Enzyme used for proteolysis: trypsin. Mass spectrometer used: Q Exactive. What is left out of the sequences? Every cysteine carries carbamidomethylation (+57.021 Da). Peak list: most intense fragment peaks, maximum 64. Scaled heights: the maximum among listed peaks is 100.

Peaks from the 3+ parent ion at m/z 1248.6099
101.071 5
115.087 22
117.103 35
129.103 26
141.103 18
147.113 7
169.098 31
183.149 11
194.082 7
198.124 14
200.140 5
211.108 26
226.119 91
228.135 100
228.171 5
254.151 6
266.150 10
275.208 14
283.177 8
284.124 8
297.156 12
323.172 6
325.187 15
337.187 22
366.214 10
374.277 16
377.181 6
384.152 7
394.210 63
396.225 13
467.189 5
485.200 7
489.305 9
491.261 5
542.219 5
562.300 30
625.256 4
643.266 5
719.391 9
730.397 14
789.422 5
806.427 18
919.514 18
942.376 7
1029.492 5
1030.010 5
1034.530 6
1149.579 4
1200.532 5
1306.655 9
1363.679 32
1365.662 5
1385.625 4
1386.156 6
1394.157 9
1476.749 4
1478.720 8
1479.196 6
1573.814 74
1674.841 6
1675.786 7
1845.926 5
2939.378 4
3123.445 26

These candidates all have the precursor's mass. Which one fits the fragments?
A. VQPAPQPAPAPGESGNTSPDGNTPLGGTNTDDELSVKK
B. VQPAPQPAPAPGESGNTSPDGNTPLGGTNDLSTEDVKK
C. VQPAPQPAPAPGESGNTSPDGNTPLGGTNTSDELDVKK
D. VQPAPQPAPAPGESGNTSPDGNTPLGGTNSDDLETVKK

Pick B, VQPAPQPAPAPGESGNTSPDGNTPLGGTNDLSTEDVKK.

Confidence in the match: 99%
What each peak is: y1 +K (147.113) | y2 +K (275.208) | y3 +V (374.277) | y4 +D (489.305) | y6 +TE (719.391) | y7 +S (806.427) | y8 +L (919.514) | y9 +D (1034.530) | y12 +GTN (1306.655) | y13 +G (1363.679) | y14 +L (1476.749) | y15 +P (1573.814) | y16 +T (1674.841) | y18 +GN (1845.926) | y20^2 +PD (1029.492) | y28^2 (1394.157) | y32 (3123.445) | b2 +VQ (228.135) | b3 +P (325.187) | b4 +A (396.225) | b8 (789.422) | y1-H2O (129.103) | y28-NH3^2 (1385.625) | b2-NH3 (211.108) | a2 (200.140) | PA-CO internal (141.103) | PA internal (169.098) | QP-CO internal (198.124) | QP internal (226.119) | VK internal (228.171) | PAP internal (266.150) | PGE internal (284.124) | QPA internal (297.156) | PQP internal (323.172) | PAPA internal (337.187) | PDGN internal (384.152) | QPAP internal (394.210) | PDGNT internal (485.200) | PAPQP internal (491.261) | PGESGN internal (542.219) | PAPQPA internal (562.300) | immonium Q (101.071)